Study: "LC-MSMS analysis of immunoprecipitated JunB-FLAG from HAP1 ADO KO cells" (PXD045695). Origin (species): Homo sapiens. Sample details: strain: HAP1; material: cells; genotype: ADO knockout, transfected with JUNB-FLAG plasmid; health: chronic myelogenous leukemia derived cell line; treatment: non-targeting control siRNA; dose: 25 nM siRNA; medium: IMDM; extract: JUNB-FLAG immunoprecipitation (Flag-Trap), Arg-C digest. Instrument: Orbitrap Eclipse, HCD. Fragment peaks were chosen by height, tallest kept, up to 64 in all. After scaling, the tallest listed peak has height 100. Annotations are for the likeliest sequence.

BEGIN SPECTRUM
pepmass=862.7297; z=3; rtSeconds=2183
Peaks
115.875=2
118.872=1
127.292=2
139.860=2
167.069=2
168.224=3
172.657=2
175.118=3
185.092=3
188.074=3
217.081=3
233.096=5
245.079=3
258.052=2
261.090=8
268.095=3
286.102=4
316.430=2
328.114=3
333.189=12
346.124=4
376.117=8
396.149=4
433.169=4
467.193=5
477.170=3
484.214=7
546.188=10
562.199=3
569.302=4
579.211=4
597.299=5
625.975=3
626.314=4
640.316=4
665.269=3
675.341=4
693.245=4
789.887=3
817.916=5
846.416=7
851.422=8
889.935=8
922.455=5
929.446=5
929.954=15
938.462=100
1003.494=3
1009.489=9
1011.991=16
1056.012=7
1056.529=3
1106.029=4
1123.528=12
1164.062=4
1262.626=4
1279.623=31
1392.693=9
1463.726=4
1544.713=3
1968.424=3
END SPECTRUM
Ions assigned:
* 175.118 = y1
* 333.189 = y3
* 851.422 = y8
* 922.455 = y9
* 1009.489 = y10
* 1123.528 = y11
* 1279.623 = y13
* 640.316 = y13 2+
* 1392.693 = y14
* 1463.726 = y15
* 817.916 = y17 2+
* 846.416 = y18 2+
* 889.935 = y19 2+
* 938.462 = y20 2+
* 1011.991 = y21 2+
* 1106.029 = y23 2+
* 261.090 = b2
* 376.117 = b3
* 477.170 = b4
* 929.446 = y20-H2O 2+
* 929.954 = y20-NH3 2+
* 1003.494 = y21-NH3 2+
* 546.188 = b5-H2O
* 693.245 = b6-H2O
* 233.096 = a2
* 185.092 = int PS
* 217.081 = int DT
* 245.079 = int ED
* 328.114 = int EDT-H2O
* 346.124 = int EDT
* 484.214 = int PSGGNA
Sequences that fit:
- MEDTSFPSGGNAIGVNSASSKTDTGR [confident, 99%]
Elemental formula: C104H168N32O43S
Precursor error: +0.3 ppm
Cleavages seen: 17 of 25
Source protein: Protein enabled homolog (ENAH, Q8N8S7)
Residues the ladder does not order: M1-E2, G10-N11, G14-V15, S19-D23, T24-G25